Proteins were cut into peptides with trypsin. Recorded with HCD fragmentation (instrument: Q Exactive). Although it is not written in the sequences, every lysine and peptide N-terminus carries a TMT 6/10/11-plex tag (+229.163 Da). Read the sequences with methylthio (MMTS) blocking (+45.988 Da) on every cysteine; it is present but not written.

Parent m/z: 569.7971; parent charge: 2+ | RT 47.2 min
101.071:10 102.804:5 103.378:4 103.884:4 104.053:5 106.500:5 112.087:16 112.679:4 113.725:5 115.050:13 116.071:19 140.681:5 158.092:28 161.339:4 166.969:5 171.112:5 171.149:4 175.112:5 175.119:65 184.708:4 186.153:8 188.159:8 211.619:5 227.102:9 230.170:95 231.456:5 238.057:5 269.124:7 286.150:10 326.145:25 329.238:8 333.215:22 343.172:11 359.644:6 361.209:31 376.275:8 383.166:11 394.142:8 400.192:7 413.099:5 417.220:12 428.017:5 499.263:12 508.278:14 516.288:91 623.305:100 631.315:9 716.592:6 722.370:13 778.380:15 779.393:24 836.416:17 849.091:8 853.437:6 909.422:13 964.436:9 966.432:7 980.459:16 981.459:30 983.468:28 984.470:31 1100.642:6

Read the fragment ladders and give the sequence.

For precursor m/z 569.7971 and charge 2+: neutral mass 1137.580 Da.

y series, C-terminal end first, starting from the mass of water plus a proton (19.018):
y1 175.119: +156.101 = R
y? 417.220: +242.101 = perhaps N + Q (order unknown)
y? 516.288: +99.068 = V
y? 631.315: +115.027 = D
y? 778.380: +147.065 = F
Last y ion to whole peptide (MH+): 360.21 = M with the terminal +229.16

b series, read from the N-terminus, starting from a proton (1.007):
b1 361.209: +360.202 = M with the terminal +229.16
b2 508.278: +147.069 = F
b3 623.305: +115.027 = D
b4 722.370: +99.065 = V
b5 779.393: +57.023 = G
b6 836.416: +57.023 = G
Step from the last b ion to MH+ less water: 284.16 = perhaps Q + R (order unknown)

Across the two ladders, b 836.416 to the complement of y 175.119: 128.06 = Q

The peptide that matches is MFDVGGQR, with a calculated mass of 1137.580 Da.

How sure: firm, 99%
Ions assigned:
- 175.119: y1
- 417.220: y4
- 516.288: y5
- 631.315: y6
- 778.380: y7
- 361.209: b1
- 508.278: b2
- 623.305: b3
- 722.370: b4
- 779.393: b5
- 836.416: b6
- 158.092: y1-NH3
- 286.150: y2-NH3
- 343.172: y3-NH3
- 400.192: y4-NH3
- 499.263: y5-NH3
- 333.215: a1
- 115.050: internal GG
- 101.071: imm(Q)
- 104.053: imm(M)
- 112.087: imm(R-NH3)
- 230.170: tag ion